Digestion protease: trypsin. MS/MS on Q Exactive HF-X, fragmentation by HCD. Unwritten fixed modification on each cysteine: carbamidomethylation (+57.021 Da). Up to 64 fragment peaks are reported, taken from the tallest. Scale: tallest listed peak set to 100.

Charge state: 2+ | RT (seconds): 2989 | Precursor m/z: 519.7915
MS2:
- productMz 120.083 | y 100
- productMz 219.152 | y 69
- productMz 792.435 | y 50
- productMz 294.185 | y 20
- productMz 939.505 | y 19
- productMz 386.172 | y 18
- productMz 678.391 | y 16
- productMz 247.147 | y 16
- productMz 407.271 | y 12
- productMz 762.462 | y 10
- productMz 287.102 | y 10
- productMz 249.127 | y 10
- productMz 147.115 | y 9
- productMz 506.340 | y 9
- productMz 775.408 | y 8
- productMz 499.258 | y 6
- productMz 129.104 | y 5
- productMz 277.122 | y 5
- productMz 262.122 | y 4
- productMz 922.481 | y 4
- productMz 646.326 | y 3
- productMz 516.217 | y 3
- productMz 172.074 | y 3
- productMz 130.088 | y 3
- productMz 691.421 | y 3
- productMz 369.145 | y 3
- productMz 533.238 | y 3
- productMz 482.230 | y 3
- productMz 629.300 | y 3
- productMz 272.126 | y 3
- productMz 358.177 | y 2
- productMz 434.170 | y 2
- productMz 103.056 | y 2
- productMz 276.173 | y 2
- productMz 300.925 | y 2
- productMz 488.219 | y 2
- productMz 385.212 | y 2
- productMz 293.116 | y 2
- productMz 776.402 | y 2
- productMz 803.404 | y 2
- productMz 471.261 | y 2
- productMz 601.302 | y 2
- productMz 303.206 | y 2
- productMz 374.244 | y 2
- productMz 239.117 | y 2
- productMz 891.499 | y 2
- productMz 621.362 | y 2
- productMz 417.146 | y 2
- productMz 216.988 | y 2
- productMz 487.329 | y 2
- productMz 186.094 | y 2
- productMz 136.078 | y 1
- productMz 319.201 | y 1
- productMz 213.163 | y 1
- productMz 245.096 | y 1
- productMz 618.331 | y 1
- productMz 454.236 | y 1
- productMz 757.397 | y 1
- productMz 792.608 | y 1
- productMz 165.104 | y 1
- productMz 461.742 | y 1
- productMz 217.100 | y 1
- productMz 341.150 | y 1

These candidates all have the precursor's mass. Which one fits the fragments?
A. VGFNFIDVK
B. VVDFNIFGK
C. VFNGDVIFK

C: VFNGDVIFK. Matches among the b and y ions: 3 for A, 2 for B and 10 for C.

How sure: 0.99
Identified fragments: y1 at 147.115, y2 at 294.185, y3 at 407.271, y4 at 506.340, y5 at 621.362, y6 at 678.391, y7 at 792.435, y8 at 939.505, b2 at 247.147, b5 at 533.238, y1-H2O at 129.104, y1-NH3 at 130.088, y2-H2O at 276.173, y7-NH3 at 775.408, y8-NH3 at 922.481, y8-NH3 2+ at 461.742, b5-NH3 at 516.217, a2 at 219.152, internal-NG at 172.074, internal-VI at 213.163, internal-FN at 262.122, internal-GDV at 272.126, internal-NGD at 287.102, internal-GDVI at 385.212, internal-NGDV at 386.172, internal-FNGD at 434.170, Imm-F at 120.083
Apparently also in the isolation window: FEAGFIAGVK (2+, m/z 519.79): b2 at 277.122, y3 at 303.206, y4 at 374.244, y5 at 487.329, y7 at 691.421, y8 at 762.462, y9 at 891.499